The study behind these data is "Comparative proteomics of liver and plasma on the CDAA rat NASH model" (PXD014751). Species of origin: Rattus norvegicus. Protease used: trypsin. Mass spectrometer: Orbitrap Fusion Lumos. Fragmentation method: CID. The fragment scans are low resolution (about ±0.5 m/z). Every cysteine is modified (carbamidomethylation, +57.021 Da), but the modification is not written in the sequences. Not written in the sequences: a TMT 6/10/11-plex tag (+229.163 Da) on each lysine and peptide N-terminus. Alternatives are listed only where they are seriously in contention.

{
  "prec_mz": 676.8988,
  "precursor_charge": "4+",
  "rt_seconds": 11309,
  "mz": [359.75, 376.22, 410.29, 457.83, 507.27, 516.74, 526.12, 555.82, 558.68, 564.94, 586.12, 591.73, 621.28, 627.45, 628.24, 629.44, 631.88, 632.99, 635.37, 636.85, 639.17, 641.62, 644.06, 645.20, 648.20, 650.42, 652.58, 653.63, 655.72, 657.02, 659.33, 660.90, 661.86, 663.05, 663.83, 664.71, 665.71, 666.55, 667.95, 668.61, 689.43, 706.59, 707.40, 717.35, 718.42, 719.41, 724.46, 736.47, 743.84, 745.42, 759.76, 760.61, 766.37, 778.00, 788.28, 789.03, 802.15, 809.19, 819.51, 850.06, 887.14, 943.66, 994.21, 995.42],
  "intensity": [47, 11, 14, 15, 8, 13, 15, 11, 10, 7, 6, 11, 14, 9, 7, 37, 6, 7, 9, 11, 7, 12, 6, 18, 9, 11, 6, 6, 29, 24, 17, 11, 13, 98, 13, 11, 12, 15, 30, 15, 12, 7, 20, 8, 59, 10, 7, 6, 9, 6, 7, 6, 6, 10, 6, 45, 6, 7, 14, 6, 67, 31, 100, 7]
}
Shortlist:
1. GIQKFPGINYPVLTPNMK [99%]
Modifications: only the fixed ones | Theoretical neutral mass: 2703.5754 Da | Bonds covered: 9 of 17 | From protein: Hydroxymethylglutaryl-CoA lyase, mitochondrial (Hmgcl, P97519) | Position in protein: 94-111 | Protein's organism: Rattus norvegicus | Neutral mass: 2703.566 Da
Explained peaks: 376.22 y1, 507.27 y2, 621.28 y3, 718.42 y4, 359.75 y4++, 819.51 y5, 410.29 y5++, 564.94 y8++, 650.42 b8++, 707.40 b9++, 887.14 b12++, 943.66 b13++, 994.21 b14++, 516.74 b5++ or y7++, 719.41 y4 13C